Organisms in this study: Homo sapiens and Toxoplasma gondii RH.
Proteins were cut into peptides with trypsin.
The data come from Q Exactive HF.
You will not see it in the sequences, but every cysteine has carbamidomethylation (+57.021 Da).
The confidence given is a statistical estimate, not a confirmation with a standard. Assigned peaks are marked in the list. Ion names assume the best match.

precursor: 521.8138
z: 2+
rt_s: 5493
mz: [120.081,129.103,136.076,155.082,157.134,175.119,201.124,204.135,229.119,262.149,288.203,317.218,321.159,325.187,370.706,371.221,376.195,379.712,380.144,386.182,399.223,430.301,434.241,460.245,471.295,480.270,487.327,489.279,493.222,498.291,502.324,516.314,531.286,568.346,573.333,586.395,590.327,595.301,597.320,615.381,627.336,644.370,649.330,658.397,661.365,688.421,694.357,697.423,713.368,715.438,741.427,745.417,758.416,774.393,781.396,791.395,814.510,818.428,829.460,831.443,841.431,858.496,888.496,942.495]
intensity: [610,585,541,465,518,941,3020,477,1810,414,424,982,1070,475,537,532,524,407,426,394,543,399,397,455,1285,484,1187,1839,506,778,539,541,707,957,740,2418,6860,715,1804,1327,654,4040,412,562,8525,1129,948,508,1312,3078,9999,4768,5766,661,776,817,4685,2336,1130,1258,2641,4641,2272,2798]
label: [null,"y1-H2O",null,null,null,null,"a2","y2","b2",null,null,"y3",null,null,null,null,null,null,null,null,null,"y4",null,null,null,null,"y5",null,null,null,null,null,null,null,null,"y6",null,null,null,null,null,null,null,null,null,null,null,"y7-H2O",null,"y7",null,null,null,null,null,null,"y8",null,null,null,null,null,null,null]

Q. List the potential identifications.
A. VEVEVGLIGK (0.99)

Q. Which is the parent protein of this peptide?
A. Proteasome subunit alpha type (BN1205_037840, B6KT24, Toxoplasma gondii), residues 220 to 229.

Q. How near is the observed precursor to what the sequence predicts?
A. m/z calculated: 521.8108. Resulting error: +5.8 ppm.

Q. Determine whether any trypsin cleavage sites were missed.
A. No.

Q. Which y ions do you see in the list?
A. y2, y3, y4, y5, y6, y7 and y8.